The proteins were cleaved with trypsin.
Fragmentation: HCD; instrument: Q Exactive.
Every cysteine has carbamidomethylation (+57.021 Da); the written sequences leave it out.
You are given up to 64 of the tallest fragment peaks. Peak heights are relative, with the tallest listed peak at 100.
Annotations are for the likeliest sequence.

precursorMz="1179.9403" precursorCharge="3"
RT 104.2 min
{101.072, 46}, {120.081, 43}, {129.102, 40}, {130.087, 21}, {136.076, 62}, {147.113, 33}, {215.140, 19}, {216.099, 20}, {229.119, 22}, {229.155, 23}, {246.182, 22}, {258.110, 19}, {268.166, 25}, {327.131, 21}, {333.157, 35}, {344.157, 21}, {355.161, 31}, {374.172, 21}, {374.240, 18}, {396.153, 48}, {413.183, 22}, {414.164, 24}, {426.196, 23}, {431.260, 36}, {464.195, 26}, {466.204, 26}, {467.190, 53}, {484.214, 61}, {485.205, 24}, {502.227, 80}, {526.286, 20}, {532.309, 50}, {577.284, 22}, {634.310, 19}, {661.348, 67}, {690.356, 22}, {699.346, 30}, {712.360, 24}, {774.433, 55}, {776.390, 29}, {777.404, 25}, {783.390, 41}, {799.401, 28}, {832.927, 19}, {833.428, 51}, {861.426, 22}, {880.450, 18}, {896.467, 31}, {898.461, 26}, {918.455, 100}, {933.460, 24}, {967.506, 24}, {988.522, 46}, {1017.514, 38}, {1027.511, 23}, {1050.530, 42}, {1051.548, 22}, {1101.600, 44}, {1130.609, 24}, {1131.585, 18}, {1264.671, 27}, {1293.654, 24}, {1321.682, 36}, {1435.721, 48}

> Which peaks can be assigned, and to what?
b5	502.227
y6	661.348
imm(Y)	136.076
b5-H2O	484.214
y7	774.433
y5	532.309
y13	1435.721
a1	101.072
y9	988.522
y10	1101.600
y1-H2O	129.102
y12	1321.682
y4	431.260
y1	147.113
b8	799.401
y11	1264.671
b9	898.461
b5-NH3	485.205
b4-NH3	414.164
b7	712.360
y2-NH3	229.155
b10	1027.511
b4-H2O	413.183
internal VE	229.119
y2	246.182
b3	344.157
y1-NH3	130.087
b3-NH3	327.131
b2	216.099
internal PLSVE	526.286
internal EQ	258.110
internal TI	215.140
y3	374.240
b9-H2O	880.450

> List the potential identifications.
  QSQSAPLSVEEQIATIYTGVNGYLDVLETGQVK - 99%

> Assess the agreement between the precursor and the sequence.
Theoretical m/z = 1179.9368, thus error = +3.0 ppm.